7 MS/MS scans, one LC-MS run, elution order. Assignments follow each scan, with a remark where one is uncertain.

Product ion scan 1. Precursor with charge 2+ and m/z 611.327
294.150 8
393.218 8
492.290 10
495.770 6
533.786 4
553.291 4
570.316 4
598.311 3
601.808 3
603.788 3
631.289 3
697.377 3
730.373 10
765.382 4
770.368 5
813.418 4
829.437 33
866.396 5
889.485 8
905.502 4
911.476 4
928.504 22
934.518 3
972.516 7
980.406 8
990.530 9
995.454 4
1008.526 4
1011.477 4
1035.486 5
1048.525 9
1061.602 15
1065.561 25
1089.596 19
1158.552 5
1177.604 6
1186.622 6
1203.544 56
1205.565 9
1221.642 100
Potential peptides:
* GVHVVKPGDTVN | 0.98
Molecular formula: C53H88N16O17
Calculated monoisotopic mass: 1220.6513 Da
Protein: Immunoglobulin G-binding protein A (spa, P38507)
Ions assigned: y7 730.373; y8 829.437; y9 928.504; y10 1065.561; b3 294.150; b4 393.218; b5 492.290; b9 889.485; b10 990.530; b10++ 495.770; b11 1089.596; y9-NH3 911.476; y10-NH3 1048.525; b10-H2O 972.516; a11 1061.602; precursor 1221.642

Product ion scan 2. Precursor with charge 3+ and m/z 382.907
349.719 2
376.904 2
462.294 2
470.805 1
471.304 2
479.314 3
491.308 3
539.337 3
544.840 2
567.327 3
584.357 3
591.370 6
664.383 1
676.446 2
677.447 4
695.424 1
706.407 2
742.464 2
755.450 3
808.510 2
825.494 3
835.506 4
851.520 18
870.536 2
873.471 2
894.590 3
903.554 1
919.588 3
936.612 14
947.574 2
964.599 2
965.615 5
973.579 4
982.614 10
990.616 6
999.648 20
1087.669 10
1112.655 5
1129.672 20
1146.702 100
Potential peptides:
* RASRIRKLF | 0.95
Molecular formula: C51H91N19O11
Calculated monoisotopic mass: 1145.7145 Da
Protein: Small ribosomal subunit protein eS6 (RPS6, P62753)
Ions assigned: y5 676.446; y7 919.588; y8 990.616; b5 584.357; y8-NH3 973.579; b5-NH3 567.327; b7-NH3 851.520; b8-NH3 964.599; precursor-H2O+++ 376.904; precursor 1146.702

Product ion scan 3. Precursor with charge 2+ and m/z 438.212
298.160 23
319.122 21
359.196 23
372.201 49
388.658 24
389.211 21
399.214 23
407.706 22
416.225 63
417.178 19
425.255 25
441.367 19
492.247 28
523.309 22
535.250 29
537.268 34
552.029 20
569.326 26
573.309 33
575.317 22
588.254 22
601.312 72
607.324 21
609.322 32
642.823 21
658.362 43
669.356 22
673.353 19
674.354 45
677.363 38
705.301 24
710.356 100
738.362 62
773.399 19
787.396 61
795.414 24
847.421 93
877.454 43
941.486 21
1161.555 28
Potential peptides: no reliable match

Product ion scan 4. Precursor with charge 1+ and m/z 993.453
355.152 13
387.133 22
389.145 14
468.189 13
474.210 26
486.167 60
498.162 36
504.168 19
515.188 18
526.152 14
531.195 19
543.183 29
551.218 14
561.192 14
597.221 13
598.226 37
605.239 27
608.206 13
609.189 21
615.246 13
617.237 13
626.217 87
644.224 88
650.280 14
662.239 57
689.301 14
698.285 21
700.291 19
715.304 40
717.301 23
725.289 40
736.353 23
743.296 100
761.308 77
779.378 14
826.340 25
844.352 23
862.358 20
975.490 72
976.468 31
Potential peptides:
* EQMDGTVTL | 0.98
Molecular formula: C40H68N10O17S
Calculated monoisotopic mass: 992.4485 Da
Protein: DNA damage-binding protein 1 (DDB1, Q16531)
Ions assigned: y7 736.353; b3 389.145; b4 504.168; b5 561.192; b6 662.239; b7 761.308; b8 862.358; b4-H2O 486.167; b5-H2O 543.183; b6-H2O 644.224; b7-H2O 743.296; b8-H2O 844.352

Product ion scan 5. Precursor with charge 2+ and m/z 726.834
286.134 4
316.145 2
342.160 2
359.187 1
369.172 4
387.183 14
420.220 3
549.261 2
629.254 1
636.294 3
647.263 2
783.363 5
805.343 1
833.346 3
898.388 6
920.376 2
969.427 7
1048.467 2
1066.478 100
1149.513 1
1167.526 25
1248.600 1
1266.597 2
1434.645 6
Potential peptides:
* SPTTPNSGSSGSFNL | 0.25
* WAWPEVEAPEAPA | 0.20
Ions assigned under the best match: y10 969.427; y11 1066.478; y12 1167.526; b4 387.183; y11-H2O 1048.467; y12-H2O 1149.513; b4-H2O 369.172; b10-H2O 898.388; a4 359.187

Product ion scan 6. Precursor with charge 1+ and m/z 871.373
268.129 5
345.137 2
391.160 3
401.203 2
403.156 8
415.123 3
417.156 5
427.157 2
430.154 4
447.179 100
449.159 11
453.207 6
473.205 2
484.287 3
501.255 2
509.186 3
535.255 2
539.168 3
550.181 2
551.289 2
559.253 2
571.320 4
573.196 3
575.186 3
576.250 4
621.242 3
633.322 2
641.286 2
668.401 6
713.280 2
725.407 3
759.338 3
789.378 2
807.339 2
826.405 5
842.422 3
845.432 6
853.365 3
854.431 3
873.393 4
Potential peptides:
* SSSGQTTGF | 0.35
* YKAGMMGGG | 0.05
Ions assigned under the best match: b5 447.179; y5-H2O 535.255; b5-NH3 430.154; precursor-H2O 853.365

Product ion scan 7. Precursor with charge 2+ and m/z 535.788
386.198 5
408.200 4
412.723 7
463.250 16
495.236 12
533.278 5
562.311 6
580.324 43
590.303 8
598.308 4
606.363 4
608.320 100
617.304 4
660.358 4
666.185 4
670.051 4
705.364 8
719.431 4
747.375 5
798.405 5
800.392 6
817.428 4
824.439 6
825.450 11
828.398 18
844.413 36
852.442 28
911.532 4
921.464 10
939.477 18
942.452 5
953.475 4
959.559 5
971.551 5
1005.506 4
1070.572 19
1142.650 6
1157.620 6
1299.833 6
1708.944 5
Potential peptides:
* NRHSLPFSL | 0.98
Molecular formula: C48H75N15O13
Calculated monoisotopic mass: 1069.5669 Da
Protein: E3 ubiquitin-protein ligase CBL (CBL, P22681)
Ions assigned: y4 463.250; b3 408.200; b4 495.236; b5 608.320; b6 705.364; b7 852.442; b8 939.477; b5-H2O 590.303; b8-H2O 921.464; a5 580.324; a7 824.439; precursor 1070.572

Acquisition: In terms of species, the sample is from Homo sapiens. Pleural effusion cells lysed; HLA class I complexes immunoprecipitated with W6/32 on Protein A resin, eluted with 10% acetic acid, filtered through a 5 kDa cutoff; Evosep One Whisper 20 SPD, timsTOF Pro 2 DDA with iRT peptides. Sample details: material: pleural effusion cells; clinical group: epithelioid malignant pleural mesothelioma; extract: HLA class I peptides (W6/32 immunoprecipitation). Peptides analyzed as is, no protease digest. Instrument for these spectra: Bruker Daltonics timsTOF series.